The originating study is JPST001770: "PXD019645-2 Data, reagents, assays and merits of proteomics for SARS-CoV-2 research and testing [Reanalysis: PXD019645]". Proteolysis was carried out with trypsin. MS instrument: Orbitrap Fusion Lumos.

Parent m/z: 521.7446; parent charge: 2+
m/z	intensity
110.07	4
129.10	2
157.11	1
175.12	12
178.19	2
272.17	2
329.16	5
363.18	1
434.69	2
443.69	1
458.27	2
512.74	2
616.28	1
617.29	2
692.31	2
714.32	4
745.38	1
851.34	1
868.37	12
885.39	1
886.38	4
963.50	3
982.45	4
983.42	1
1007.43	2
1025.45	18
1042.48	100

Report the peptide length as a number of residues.
The peptide has 8 residues.

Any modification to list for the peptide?
No modifications to list.

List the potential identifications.
RGDTWHDR
Certainty: 95%
Close rivals: none

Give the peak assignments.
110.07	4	imm H
129.10	2	unknown
157.11	1	y1-H2O
175.12	12	y1
178.19	2	unknown
272.17	2	unknown
329.16	5	b3
363.18	1	unknown
434.69	2	b7 2+
443.69	1	y7 2+
458.27	2	unknown
512.74	2	precursor-H2O 2+
616.28	1	b5
617.29	2	unknown
692.31	2	unknown
714.32	4	y5
745.38	1	unknown
851.34	1	b7-NH3
868.37	12	b7
885.39	1	unknown
886.38	4	y7
963.50	3	unknown
982.45	4	unknown
983.42	1	unknown
1007.43	2	unknown
1025.45	18	unknown
1042.48	100	precursor

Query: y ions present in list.
y1, y5 and y7.

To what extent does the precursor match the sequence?
We calculate m/z 521.7443, so the error is +0.6 ppm.

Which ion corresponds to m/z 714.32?
It is y5 at m/z 714.32: the last 5 residues (TWHDR), charge 1+.

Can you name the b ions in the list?
b3, b5 and b7.